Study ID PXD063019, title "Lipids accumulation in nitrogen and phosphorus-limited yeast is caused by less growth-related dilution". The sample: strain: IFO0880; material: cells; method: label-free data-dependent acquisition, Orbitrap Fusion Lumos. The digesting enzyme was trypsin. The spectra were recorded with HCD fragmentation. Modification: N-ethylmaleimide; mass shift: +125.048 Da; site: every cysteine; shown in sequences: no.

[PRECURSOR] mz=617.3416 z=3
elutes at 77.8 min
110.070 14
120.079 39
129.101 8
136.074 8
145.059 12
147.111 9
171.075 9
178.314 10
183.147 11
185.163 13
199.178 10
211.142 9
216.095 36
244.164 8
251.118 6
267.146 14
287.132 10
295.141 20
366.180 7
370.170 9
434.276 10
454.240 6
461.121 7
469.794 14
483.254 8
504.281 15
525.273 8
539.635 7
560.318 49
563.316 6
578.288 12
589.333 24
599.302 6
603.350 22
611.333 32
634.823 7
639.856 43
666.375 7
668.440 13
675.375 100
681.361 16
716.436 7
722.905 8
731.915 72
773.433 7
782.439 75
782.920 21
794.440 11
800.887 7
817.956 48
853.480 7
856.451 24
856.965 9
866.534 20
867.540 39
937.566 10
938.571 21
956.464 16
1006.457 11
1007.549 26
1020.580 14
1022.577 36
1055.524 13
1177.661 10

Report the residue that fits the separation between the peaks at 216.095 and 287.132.
A gap of 71.037 fits alanine (A), residue mass 71.037.

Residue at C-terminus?
Lysine (K)

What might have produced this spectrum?
1) SGAATLATGLGSFLGAATRK (99%)

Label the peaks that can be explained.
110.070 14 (unassigned)
120.079 39 (F immonium)
129.101 8 (y1-H2O)
136.074 8 (unassigned)
145.059 12 (b2)
147.111 9 (y1)
171.075 9 (unassigned)
178.314 10 (unassigned)
183.147 11 (unassigned)
185.163 13 (unassigned)
199.178 10 (unassigned)
211.142 9 (unassigned)
216.095 36 (b3)
244.164 8 (unassigned)
251.118 6 (unassigned)
267.146 14 (unassigned)
287.132 10 (b4)
295.141 20 (unassigned)
366.180 7 (unassigned)
370.170 9 (b5-H2O)
434.276 10 (unassigned)
454.240 6 (unassigned)
461.121 7 (unassigned)
469.794 14 (unassigned)
483.254 8 (b6-H2O)
504.281 15 (y10++)
525.273 8 (unassigned)
539.635 7 (unassigned)
560.318 49 (unassigned)
563.316 6 (unassigned)
578.288 12 (unassigned)
589.333 24 (y12++)
599.302 6 (unassigned)
603.350 22 (y6)
611.333 32 (precursor-H2O+++)
634.823 7 (unassigned)
639.856 43 (y13++)
666.375 7 (y14-H2O++)
668.440 13 (unassigned)
675.375 100 (y14++)
681.361 16 (unassigned)
716.436 7 (y7)
722.905 8 (y15-H2O++)
731.915 72 (y15++)
773.433 7 (y16-H2O++)
782.439 75 (y16++)
782.920 21 (unassigned)
794.440 11 (unassigned)
800.887 7 (unassigned)
817.956 48 (y17++)
853.480 7 (y18++)
856.451 24 (unassigned)
856.965 9 (unassigned)
866.534 20 (unassigned)
867.540 39 (unassigned)
937.566 10 (unassigned)
938.571 21 (unassigned)
956.464 16 (unassigned)
1006.457 11 (unassigned)
1007.549 26 (y10)
1020.580 14 (unassigned)
1022.577 36 (unassigned)
1055.524 13 (unassigned)
1177.661 10 (y12)

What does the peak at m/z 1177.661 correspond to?
The peak at m/z 1177.661 is assigned to y12, which represents the last 12 residues (GLGSFLGAATRK), charge 1+.

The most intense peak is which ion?
The ion y14++ gives the peak at m/z 675.375; it corresponds to the last 14 residues (ATGLGSFLGAATRK), charge 2+.

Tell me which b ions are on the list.
b2, b3 and b4.